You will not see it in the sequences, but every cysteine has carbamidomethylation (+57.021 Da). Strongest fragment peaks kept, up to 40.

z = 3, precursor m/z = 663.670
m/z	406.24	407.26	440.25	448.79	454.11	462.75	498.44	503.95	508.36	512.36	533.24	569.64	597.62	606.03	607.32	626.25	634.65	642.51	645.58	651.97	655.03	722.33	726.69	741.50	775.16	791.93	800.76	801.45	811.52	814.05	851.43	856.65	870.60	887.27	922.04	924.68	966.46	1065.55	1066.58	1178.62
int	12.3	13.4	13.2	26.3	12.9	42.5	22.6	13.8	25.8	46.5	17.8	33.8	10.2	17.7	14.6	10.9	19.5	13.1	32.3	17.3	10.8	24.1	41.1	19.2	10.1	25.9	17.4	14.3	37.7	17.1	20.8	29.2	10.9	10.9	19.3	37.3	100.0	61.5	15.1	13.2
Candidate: ARDLINQLVDEDVTEMK (prob. 0.99)
Formula: C83H141N23O31S
Share of listed intensity explained: 66%
Bonds covered: 10 of 16
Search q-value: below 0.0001
Source protein: Aminomethyltransferase (gcvT, A6QH81)
Position in protein: 155-171
Observed mass: 1987.988 Da
Order not shown by the fragments: A1-Q7
Peaks accounted for: 966.46 y8 | 1065.55 y9 | 512.36 b9++ | 462.75 b8++ | 811.52 b7 | 924.68 b8 | 569.64 b10++ | 856.65 b15++ | 791.93 b14++ | 508.36 y4 | 722.33 y6 | 851.43 y7 | 634.65 b11++ | 922.04 b16++ | 741.50 b13++ | 533.24 y9++ | 1066.58 y9 isotope | 607.32 y5 | 407.26 y3 | 1178.62 y10 | 406.24 b7++

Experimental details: Species sampled: Staphylococcus aureus subsp. aureus str. Newman. Sample conditions: strain: Newman; material: cells; medium: chemically defined medium without methionine; treatment: methionine addition after methionine deprivation; dose: 10 mM methionine; time: 240 min after methionine addition; method: Orbitrap Elite, label-free. Peptides were generated by digestion with trypsin. Acquired with CID fragmentation. The fragment scans are low resolution (about ±0.5 m/z).